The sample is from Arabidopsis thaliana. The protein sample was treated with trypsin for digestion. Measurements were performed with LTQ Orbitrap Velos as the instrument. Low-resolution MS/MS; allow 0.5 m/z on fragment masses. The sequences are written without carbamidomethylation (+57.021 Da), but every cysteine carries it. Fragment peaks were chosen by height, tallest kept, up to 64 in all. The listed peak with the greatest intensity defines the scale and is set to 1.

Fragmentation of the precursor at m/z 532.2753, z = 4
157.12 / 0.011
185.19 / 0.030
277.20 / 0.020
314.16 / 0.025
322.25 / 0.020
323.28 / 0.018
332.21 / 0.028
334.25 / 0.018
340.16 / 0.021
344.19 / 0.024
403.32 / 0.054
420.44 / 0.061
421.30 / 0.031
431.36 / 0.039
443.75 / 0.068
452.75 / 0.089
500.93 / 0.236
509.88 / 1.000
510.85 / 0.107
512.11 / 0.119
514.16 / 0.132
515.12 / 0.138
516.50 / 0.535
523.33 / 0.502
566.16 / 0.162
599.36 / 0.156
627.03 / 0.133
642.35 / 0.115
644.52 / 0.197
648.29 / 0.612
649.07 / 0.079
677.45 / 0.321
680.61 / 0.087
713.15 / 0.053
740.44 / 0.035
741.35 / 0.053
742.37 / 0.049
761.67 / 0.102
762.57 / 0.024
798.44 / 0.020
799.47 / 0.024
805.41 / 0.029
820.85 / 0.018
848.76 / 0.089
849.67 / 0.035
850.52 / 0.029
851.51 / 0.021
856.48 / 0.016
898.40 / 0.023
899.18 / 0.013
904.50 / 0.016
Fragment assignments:
644.52: y12^2
713.15: y13^2 +H
761.67: y14^2 +P
848.76: y16^2 +SS
566.16: y16^3
677.45: y19^3 +SFV
185.19: b2 +PS
332.21: b3 +F
431.36: b4 +V
420.44: b8^2
514.16: b10^2 +ST
523.33: y4-H2O
314.16: b3-H2O
599.36: b12^2 or y17^3
642.35: y18-H2O^3 or y18-NH3^3
648.29: b13^2 or y18^3
Likeliest peptide: PSFVSSPHSTGIPGSM(+15.99)RPLR [medium, 70%]; PSFVSSPHSTGIP(+15.99)GSMRPLR [very low, 25%]
These differ only in where the modification sits.
Measured neutral mass: 2125.072 Da